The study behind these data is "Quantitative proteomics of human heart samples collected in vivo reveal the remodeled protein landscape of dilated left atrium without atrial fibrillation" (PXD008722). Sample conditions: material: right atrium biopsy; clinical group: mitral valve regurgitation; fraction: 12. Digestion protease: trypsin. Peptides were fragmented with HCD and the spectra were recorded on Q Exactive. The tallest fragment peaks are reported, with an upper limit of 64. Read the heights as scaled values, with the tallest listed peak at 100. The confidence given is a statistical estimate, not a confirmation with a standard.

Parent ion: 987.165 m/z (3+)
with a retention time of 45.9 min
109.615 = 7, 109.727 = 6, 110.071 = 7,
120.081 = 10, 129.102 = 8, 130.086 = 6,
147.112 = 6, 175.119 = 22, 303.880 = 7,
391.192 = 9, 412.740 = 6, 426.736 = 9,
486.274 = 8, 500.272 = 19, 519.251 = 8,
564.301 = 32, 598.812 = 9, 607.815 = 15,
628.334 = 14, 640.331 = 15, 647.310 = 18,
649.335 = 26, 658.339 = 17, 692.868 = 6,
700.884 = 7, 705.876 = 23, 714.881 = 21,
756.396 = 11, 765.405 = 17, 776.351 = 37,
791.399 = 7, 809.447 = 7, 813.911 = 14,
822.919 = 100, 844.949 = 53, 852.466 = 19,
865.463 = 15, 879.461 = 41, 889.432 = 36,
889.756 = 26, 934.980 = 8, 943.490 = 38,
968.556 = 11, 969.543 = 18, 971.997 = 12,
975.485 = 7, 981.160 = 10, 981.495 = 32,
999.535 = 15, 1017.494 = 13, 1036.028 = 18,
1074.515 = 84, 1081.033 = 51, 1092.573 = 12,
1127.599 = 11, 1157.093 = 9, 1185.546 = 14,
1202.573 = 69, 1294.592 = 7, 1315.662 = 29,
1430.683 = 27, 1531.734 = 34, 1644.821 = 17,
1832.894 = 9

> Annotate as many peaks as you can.
175.119 -> y1 +R, 391.192 -> y3 +SE, 519.251 -> y4 +Q, 647.310 -> y5 +Q, 776.351 -> y6 +E, 889.432 -> y7 +I, 1017.494 -> y8 +Q, 1074.515 -> y9 +G, 1202.573 -> y10 +Q, 1430.683 -> y12 +DI, 1531.734 -> y13 +T, 1832.894 -> y16 +STL, 852.466 -> b7, 426.736 -> b7++, 999.535 -> b8 +F, 500.272 -> b8++, 1127.599 -> b9 +Q, 564.301 -> b9++, 607.815 -> b10++ +S, 1315.662 -> b11 +T, 658.339 -> b11++, 714.881 -> b12++ +L, 765.405 -> b13++ +T, 1644.821 -> b14 +D, 822.919 -> b14++, 879.461 -> b15++ +I, 943.490 -> b16++ +Q, 971.997 -> b17++ +G, 1036.028 -> b18++ +Q, 1092.573 -> b19++ +I, 1157.093 -> b20++ +E, 1185.546 -> y10-NH3, 598.812 -> b10-H2O++, 649.335 -> b11-H2O++, 705.876 -> b12-H2O++, 756.396 -> b13-H2O++, 813.911 -> b14-H2O++, 934.980 -> b16-NH3++, 981.160 -> precursor-H2O+++, 981.495 -> precursor-NH3+++, 110.071 -> immonium H, 120.081 -> immonium F

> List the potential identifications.
RKEITSHFQSTLTDIQGQIEQQSER, firm

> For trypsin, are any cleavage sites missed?
The number of missed sites is 2: after R1 and K2.